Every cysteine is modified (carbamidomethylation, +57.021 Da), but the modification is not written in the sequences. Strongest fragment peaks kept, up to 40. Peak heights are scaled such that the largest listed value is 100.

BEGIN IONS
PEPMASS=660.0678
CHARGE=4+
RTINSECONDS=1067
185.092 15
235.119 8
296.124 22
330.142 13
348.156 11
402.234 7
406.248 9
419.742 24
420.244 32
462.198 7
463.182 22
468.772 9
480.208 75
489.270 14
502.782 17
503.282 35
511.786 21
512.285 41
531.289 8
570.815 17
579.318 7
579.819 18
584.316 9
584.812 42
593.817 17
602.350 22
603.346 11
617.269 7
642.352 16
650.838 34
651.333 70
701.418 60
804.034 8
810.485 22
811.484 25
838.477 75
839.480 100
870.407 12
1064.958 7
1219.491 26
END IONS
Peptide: KVPAITDQHFQDQCVDSHNELR (55%)
Precursor neutral mass: 2636.242 Da
Interpreted peaks: y4 531.289, y7 870.407, y17^2+ 1064.958, y20^3+ 804.034, y5-NH3 651.333

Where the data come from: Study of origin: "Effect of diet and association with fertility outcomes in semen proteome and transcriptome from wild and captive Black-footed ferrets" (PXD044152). Sample source (organism): Mustela nigripes. The protease used was trypsin.